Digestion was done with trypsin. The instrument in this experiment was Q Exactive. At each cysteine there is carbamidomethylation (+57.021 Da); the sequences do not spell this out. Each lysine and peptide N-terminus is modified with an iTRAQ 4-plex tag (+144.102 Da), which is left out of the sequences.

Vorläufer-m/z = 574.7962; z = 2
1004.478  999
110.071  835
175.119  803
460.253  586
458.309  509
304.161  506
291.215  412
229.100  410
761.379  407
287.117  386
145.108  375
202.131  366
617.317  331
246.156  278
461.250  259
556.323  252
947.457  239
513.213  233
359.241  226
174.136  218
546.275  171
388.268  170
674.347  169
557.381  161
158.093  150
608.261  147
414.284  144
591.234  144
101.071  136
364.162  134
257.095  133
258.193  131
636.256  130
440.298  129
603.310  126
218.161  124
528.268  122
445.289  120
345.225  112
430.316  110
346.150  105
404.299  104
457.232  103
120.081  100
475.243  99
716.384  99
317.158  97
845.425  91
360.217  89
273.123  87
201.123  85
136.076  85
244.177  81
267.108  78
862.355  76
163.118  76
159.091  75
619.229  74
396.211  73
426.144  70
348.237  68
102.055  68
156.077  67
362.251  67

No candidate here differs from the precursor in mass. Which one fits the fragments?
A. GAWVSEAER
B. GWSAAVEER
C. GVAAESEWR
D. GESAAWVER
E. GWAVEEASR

B; GWSAAVEER. The number of matched b and y ions is 5 for A, 12 for B, 3 for C, 5 for D and 4 for E.

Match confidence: almost certain, 99%
Fragment ions: 102.055 -> imm E | 145.108 -> cleaved tag | 158.093 -> y(1)-NH3 | 159.091 -> imm W | 174.136 -> a(1) | 175.119 -> y(1) | 202.131 -> b(1) | 304.161 -> y(2) | 360.217 -> a(2) | 457.232 -> b(3)-H2O | 475.243 -> b(3) | 528.268 -> b(4)-H2O | 546.275 -> b(4) | 603.310 -> y(5) | 617.317 -> b(5) | 674.347 -> y(6) | 716.384 -> b(6) | 761.379 -> y(7) | 845.425 -> b(7) | 947.457 -> y(8)